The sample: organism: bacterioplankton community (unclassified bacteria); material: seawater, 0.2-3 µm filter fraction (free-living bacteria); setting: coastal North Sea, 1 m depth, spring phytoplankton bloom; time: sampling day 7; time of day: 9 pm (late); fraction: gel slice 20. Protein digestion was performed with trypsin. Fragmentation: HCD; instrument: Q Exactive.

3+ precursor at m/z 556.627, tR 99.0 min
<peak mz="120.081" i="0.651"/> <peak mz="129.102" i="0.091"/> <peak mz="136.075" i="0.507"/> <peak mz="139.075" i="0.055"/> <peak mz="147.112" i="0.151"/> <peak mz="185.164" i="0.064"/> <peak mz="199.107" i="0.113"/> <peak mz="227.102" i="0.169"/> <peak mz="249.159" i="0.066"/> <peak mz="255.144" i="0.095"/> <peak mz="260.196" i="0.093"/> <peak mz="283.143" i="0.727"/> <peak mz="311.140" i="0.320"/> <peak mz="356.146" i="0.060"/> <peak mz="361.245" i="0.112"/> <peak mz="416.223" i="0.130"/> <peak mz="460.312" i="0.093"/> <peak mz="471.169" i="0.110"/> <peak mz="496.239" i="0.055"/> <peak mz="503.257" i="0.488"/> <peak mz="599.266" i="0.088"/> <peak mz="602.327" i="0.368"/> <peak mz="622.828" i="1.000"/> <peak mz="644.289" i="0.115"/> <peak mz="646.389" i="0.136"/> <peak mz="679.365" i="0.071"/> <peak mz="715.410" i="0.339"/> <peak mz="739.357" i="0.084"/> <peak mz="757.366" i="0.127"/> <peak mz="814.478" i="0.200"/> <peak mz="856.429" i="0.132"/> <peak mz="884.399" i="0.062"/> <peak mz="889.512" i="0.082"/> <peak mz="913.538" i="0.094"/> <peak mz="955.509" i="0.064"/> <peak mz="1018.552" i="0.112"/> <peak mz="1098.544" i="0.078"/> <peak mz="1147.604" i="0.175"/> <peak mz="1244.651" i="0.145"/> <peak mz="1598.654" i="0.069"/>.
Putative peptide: FYIPEEDKWVTLK (prob. 99%)
Mods: none
Calculated mass: 1666.8607 Da
Matched intensity: 71%
Cleavages seen: 10 of 12
Measured neutral mass: 1666.859 Da
Residues whose order the peaks leave open: F1-Y2, D7-K8
Ion assignments:
- 147.112: y1
- 260.196: y2
- 361.245: y3
- 460.312: y4
- 646.389: y5
- 889.512: y7
- 1018.552: y8
- 1147.604: y9
- 1244.651: y10
- 622.828: y10(2+)
- 679.365: y11(2+)
- 311.140: b2
- 129.102: y1-H2O
- 503.257: b4-H2O
- 283.143: a2
- 199.107: PE-CO internal
- 227.102: PE internal
- 356.146: PEE internal
- 471.169: PEED internal
- 599.266: PEEDK internal
- 120.081: immonium F
- 136.075: immonium Y